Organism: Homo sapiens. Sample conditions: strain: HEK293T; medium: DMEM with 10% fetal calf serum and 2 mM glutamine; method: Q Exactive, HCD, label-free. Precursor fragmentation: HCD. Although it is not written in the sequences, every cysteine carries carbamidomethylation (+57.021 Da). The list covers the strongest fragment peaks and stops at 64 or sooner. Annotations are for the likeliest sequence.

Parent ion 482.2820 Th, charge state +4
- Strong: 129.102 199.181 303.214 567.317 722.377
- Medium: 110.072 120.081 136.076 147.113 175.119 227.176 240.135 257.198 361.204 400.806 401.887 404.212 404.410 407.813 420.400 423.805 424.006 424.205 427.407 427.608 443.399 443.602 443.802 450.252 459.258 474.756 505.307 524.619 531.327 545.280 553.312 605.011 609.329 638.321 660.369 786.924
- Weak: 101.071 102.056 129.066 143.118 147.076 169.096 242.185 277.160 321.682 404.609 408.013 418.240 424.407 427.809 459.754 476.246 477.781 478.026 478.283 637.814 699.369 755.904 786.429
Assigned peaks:
m/z 175.119: y1 +R
m/z 303.214: y2 +K
m/z 418.240: y3 +D
m/z 531.327: y4 +L
m/z 660.369: y5 +E
m/z 459.258: y7^2 +EK
m/z 545.280: y9^2 +GD
m/z 609.329: y10^2 +K
m/z 722.377: y12^2 +PE
m/z 786.429: y13^2 +K
m/z 524.619: y13^3
m/z 567.317: y14^3 +K
m/z 605.011: y15^3 +L
m/z 227.176: b2 +LL
m/z 242.185: b4^2 +KK
m/z 505.307: b9^2
m/z 321.682: y5-18^2
m/z 450.252: y7-18^2
m/z 199.181: a2
m/z 477.781: p-18^4
m/z 478.026: p-17^4
m/z 257.198: int(KK)
m/z 102.056: imm(E)
m/z 786.924: y13^2 13C
Possible sequences:
1) LLKKPEKGDEKELDKR (very strong)
Mods: none
Chemical formula: C84H148N24O27
Monoisotopic mass: 1925.0946 Da
Error: +2.2 ppm
Bond coverage: 12 of 15
Protein match: Regulator of nonsense transcripts 3B (UPF3B, Q9BZI7)
Precursor neutral mass: 1925.099 Da
Residues the ladder does not order: P5-E6, G8-D9, E10-K11